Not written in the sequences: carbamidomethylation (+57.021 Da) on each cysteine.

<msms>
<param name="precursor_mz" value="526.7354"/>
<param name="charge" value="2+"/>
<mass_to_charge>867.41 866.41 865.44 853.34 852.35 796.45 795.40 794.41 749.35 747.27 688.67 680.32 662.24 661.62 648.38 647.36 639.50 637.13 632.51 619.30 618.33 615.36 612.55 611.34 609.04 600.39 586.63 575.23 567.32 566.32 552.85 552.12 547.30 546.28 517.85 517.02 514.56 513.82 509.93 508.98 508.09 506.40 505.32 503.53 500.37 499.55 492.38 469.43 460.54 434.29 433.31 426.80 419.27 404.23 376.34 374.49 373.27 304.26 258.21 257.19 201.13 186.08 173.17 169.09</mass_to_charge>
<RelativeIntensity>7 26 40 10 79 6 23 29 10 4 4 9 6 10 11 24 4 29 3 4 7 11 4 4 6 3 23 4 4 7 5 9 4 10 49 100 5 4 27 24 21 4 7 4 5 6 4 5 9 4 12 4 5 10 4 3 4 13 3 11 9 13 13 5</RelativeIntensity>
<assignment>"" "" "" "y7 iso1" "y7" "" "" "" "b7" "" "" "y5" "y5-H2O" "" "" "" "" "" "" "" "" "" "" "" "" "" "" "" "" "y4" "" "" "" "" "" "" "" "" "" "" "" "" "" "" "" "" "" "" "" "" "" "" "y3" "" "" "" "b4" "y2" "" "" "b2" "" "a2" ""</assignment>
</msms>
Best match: SLGDNFDER (0.99)
Formula: C43H65N13O18
Precursor error: -0.8 ppm
Measured neutral mass: 1051.456 Da

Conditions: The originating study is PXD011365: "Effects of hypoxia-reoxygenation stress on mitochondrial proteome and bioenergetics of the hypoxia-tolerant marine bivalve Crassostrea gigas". Source organism: Magallana gigas. The sample: material: gill mitochondria; extract: phosphoprotein-enriched mitochondrial proteins. The protein sample was treated with trypsin for digestion. Low-resolution MS/MS; allow 0.5 m/z on fragment masses.